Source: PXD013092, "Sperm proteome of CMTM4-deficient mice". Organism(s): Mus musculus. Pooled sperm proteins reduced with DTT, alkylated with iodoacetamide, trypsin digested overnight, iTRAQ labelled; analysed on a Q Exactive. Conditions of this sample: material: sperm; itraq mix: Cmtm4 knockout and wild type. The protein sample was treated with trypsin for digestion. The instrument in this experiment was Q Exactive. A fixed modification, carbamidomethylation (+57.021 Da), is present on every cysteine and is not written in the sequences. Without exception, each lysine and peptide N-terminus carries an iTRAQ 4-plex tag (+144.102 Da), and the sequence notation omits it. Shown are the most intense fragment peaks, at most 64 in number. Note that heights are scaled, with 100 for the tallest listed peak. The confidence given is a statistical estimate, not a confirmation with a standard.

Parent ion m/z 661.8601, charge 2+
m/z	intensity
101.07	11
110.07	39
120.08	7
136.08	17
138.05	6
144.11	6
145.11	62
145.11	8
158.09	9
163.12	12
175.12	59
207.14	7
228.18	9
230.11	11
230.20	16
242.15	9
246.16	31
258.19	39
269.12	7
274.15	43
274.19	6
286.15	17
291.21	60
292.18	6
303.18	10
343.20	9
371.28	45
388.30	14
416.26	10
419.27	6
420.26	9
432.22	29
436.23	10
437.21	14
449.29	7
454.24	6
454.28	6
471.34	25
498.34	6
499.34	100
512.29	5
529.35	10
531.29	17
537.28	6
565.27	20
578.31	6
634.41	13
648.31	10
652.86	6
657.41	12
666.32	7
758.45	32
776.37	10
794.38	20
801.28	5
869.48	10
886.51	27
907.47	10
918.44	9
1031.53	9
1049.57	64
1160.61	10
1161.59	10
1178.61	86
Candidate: EYQTQLIQR (very strong)
Modified residues: only the fixed ones; Elemental formula: C55[13C]3H95N16[15N]O18; Theoretical neutral mass: 1321.7112 Da; Precursor error: -4.2 ppm; Matched intensity: 44%; Backbone bonds with an ion: 8 of 8; Protein: Cytoplasmic dynein 1 heavy chain 1 (Dync1h1, Q9JHU4); Species: Mus musculus; Residues the ladder does not order: none
Peaks accounted for:
ion	m/z
y(1)	175.12
y(2)	303.18
y(3)	416.26
y(4)	529.35
y(5)	657.41
y(6)	758.45
y(7)	886.51
y(8)	1049.57
b(1)	274.15
b(2)	437.21
b(3)	565.27
b(4)	666.32
b(5)	794.38
b(6)	907.47
y(1)-NH3	158.09
y(2)-NH3	286.15
y(7)-NH3	869.48
b(4)-H2O	648.31
b(5)-H2O	776.37
a(1)	246.16
a(3)	537.28
prec-H2O^2+	652.86
internal TQL	343.20
immonium Q	101.07
immonium Y	136.08
whole tag	145.11